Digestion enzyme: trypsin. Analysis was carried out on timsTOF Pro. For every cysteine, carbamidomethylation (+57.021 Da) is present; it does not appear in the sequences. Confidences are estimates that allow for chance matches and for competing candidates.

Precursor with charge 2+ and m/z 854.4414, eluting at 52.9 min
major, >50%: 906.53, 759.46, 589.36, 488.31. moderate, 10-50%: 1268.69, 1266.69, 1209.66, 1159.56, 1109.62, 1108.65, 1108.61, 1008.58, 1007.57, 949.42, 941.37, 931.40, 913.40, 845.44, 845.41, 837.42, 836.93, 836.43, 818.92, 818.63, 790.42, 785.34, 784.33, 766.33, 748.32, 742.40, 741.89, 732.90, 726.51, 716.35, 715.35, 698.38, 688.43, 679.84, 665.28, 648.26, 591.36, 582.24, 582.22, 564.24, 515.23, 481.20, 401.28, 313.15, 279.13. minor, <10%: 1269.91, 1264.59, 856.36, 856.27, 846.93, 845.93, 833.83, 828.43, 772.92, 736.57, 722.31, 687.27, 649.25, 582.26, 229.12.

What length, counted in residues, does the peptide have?
16 residues long.

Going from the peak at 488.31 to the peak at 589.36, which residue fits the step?
Measured gap 101.05 versus residue mass 101.05: a match to threonine (T).

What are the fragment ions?
589.36 y5
906.53 y8
759.46 y7
488.31 y4
688.43 y6
845.44 parent-H2O++
1008.58 y9 isotope
1007.57 y9
1266.69 y12
313.15 PSQ internal
582.24 b6-H2O
401.28 y3
1209.66 y11
481.20 b5-H2O
784.33 b8-H2O
931.40 b9-H2O
949.42 b9
1108.61 y10
845.93 parent-NH3++

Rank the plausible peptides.
EPSQGTTTFAVTSILR, probability 0.99

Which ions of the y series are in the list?
y3, y4, y5, y6, y7, y8, y9, y10, y11 and y12.